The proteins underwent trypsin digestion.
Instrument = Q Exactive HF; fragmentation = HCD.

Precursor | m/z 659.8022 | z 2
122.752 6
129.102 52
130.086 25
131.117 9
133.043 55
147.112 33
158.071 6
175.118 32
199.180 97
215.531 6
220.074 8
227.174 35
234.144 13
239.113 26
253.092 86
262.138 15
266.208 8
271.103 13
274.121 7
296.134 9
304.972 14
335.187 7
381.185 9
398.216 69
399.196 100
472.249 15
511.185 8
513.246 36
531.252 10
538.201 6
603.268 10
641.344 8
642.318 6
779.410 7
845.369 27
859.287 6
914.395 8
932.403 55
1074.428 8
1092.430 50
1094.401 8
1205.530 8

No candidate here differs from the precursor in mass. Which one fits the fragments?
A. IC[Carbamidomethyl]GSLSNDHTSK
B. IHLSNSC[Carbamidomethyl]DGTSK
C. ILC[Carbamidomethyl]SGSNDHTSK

Candidate C, ILC[Carbamidomethyl]SGSNDHTSK.

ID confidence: 99%
Labelled peaks: 129.102 [y1-H2O], 130.086 [y1-NH3], 133.043 [imm C(cam)], 147.112 [y1], 199.180 [a2], 227.174 [b2], 234.144 [y2], 239.113 [HT internal], 253.092 [DH internal], 274.121 [LC[Carbamidomethyl] internal], 335.187 [y3], 472.249 [y4], 513.246 [b5-H2O], 531.252 [b5], 538.201 [y10-NH3++], 603.268 [y11++], 845.369 [y8], 914.395 [y9-H2O], 932.403 [y9], 1074.428 [y10-H2O], 1092.430 [y10], 1205.530 [y11]